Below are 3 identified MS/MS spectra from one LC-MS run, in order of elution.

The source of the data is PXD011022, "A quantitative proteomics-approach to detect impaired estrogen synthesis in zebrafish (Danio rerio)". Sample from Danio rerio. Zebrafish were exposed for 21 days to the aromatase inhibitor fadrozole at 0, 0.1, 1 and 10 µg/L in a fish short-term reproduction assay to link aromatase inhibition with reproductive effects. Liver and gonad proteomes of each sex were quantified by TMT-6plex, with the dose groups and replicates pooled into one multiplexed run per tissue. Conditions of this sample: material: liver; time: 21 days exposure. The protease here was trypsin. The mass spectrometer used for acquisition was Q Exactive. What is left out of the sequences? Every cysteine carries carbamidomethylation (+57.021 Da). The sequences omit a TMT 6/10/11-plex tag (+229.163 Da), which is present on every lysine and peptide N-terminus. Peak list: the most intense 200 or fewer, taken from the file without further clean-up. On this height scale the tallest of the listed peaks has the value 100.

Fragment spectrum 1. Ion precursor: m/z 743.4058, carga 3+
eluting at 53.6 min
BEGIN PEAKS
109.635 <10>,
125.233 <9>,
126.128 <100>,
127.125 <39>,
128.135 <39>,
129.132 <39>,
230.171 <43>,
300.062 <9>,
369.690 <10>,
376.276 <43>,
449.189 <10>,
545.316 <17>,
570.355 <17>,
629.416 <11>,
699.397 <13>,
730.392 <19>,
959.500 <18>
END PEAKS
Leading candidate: TVDGQQTIIACIEGHK (confidence 90%)
Molecular formula: C90[13C]8H164N24[15N]2O30S
Calculated mass: 2227.2036 Da
Precursor mass error: -3.6 ppm
Explained intensity: 87%
Cleavages seen: 6 of 15
Residues whose order the peaks leave open: T1-D3, G4-Q5, Q6-T7, I8-I12, G14-H15
Explained peaks: 126.128 is reporter ion; 376.276 is y1; 230.171 is tag ion; 127.125 is reporter ion; 128.135 is reporter ion; 129.132 is reporter ion; 730.392 is b5; 959.500 is b7; 545.316 is b3; 570.355 is y3; 699.397 is y4

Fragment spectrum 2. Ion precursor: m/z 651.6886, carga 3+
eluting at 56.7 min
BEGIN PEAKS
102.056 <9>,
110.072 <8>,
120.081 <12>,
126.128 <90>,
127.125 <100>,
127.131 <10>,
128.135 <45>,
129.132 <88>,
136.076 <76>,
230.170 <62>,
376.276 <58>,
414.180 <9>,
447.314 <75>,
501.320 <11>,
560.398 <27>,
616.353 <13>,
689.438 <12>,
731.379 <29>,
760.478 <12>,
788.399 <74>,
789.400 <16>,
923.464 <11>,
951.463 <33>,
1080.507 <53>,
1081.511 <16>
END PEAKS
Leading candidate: GTIDDGYEIAEIAK (confidence 99%)
Molecular formula: C81[13C]8H143N17[15N]2O29
Calculated mass: 1952.0508 Da
Precursor mass error: -3.5 ppm
Explained intensity: 97%
Cleavages seen: 11 of 13
Residues whose order the peaks leave open: G1-I3
Explained peaks: 127.125 is reporter ion; 126.128 is reporter ion; 129.132 is reporter ion; 136.076 is imm. Y; 447.314 is y2; 788.399 is b6; 230.170 is tag ion; 376.276 is y1; 1080.507 is b8; 128.135 is reporter ion; 951.463 is b7; 731.379 is b5; 560.398 is y3; 1081.511 is b8 isotope; 789.400 is b6 isotope; 616.353 is b4; 760.478 is y5; 689.438 is y4; 501.320 is b3; 923.464 is a7; 127.131 is reporter ion; 102.056 is imm. E

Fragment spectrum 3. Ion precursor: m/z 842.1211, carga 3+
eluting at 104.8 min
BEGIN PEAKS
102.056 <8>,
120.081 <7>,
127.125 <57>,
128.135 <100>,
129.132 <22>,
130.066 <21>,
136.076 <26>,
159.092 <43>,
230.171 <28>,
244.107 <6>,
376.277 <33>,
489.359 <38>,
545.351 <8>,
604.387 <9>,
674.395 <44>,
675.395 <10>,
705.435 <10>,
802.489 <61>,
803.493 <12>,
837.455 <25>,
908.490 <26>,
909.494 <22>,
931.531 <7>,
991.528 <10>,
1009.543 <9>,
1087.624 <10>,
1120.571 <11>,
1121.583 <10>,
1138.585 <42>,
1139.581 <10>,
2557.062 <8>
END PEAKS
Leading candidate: TITEYATEIWGVEPTDLK (confidence 99%)
Molecular formula: C110[13C]8H184N22[15N]2O36
Calculated mass: 2523.3514 Da
Precursor mass error: -3.9 ppm
Explained intensity: 95%
Cleavages seen: 13 of 17
Residues whose order the peaks leave open: T1-T3, I9-W10, G11-V12
Explained peaks: 128.135 is reporter ion; 802.489 is y5; 127.125 is reporter ion; 674.395 is b4; 159.092 is imm. W; 1138.585 is b8; 489.359 is y2; 376.277 is y1; 230.171 is tag ion; 908.490 is b6; 136.076 is imm. Y; 837.455 is b5; 129.132 is reporter ion; 909.494 is b6 isotope; 803.493 is y5 isotope; 1120.571 is b8-H2O; 675.395 is b4 isotope; 1139.581 is b8 isotope; 1087.624 is y8; 705.435 is y4; 991.528 is b7-H2O; 1121.583 is b8-H2O isotope; 1009.543 is b7; 604.387 is y3; 545.351 is b3; 102.056 is imm. E; 931.531 is y6; 244.107 is internal-WG